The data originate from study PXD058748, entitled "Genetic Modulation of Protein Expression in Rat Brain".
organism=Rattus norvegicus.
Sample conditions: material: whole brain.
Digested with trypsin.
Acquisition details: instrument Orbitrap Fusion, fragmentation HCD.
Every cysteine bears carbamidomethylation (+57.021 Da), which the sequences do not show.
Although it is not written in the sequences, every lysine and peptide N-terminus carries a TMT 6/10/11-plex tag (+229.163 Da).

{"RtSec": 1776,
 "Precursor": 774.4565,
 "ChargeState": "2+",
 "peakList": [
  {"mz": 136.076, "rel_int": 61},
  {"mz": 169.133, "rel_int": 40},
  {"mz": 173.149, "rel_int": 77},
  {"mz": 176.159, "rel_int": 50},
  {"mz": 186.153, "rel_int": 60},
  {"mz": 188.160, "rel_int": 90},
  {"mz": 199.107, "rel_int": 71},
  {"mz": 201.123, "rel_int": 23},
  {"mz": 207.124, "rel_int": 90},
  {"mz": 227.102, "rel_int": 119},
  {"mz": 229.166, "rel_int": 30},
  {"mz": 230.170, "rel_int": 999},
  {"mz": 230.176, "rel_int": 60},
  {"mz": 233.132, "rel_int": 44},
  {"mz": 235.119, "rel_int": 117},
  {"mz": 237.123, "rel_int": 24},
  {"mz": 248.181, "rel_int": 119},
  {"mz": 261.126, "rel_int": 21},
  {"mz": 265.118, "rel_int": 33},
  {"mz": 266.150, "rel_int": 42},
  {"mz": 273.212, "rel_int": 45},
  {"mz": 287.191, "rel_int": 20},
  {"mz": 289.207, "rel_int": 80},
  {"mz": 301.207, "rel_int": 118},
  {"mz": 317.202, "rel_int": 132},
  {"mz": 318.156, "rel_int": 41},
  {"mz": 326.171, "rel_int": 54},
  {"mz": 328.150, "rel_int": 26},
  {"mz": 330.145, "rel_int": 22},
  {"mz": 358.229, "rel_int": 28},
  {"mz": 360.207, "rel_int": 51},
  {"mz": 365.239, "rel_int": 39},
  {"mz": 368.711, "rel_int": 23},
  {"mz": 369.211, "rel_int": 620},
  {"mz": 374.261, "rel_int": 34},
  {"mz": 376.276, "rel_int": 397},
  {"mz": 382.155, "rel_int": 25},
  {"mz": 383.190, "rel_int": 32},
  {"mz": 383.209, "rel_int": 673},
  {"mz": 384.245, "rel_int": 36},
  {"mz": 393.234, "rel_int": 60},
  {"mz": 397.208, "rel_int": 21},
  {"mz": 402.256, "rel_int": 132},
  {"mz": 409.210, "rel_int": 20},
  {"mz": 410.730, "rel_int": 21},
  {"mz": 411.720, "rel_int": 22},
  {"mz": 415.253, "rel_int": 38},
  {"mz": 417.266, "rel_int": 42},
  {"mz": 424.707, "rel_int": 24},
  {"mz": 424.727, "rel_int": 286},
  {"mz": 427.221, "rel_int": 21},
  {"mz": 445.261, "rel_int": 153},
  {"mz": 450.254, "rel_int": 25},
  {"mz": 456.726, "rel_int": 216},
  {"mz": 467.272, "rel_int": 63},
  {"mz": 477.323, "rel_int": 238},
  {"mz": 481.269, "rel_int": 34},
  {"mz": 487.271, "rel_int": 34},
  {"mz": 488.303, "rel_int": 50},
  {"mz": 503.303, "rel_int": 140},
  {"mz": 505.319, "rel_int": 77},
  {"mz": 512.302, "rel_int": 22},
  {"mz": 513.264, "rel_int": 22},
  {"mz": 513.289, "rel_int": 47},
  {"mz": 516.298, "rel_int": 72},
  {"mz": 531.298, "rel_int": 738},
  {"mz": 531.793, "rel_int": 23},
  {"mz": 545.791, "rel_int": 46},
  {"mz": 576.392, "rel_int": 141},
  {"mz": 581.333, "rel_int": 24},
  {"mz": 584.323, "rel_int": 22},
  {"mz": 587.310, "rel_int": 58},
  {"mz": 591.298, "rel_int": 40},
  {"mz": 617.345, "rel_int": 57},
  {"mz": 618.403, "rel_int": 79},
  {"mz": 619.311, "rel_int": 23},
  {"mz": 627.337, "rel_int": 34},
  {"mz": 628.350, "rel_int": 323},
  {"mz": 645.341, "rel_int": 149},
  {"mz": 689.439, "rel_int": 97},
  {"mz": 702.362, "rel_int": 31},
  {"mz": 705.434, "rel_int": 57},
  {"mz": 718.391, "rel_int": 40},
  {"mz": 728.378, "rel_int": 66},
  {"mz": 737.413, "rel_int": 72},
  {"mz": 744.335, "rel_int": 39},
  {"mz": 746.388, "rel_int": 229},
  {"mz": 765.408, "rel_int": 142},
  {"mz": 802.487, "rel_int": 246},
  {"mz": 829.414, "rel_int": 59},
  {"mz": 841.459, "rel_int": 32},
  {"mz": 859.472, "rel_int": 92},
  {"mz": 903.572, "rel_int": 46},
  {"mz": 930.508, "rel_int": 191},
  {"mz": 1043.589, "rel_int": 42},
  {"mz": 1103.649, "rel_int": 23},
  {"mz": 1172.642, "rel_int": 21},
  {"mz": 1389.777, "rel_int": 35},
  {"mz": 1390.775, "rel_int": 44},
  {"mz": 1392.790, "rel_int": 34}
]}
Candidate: SQAETIALEK
Match confidence: 0.99
PTMs: only the fixed ones
Calculated mass: 1546.8972 Da
Intensity explained: 32%
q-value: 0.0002
Precursor neutral mass: 1546.898 Da
Residues the ladder does not order: none
Identified fragments: 230.170 -> intact tag; 289.207 -> a1; 317.202 -> b1; 376.276 -> y1; 417.266 -> a2; 445.261 -> b2; 488.303 -> a3; 505.319 -> y2; 516.298 -> b3; 617.345 -> a4; 618.403 -> y3; 627.337 -> b4-H2O; 645.341 -> b4; 689.439 -> y4; 718.391 -> a5; 728.378 -> b5-H2O; 746.388 -> b5; 841.459 -> b6-H2O; 859.472 -> b6; 903.572 -> y6; 930.508 -> b7; 1043.589 -> b8; 1103.649 -> y8; 1172.642 -> b9
Probable co-eluting peptide: ATEPHM(ox)LETYTPEVTK, 3+, precursor 774.41. Ions: 402.256 -> b2; 477.323 -> y2; 531.298 -> b3; 576.392 -> y3; 628.350 -> b4; 705.434 -> y4; 765.408 -> b5; 802.487 -> y5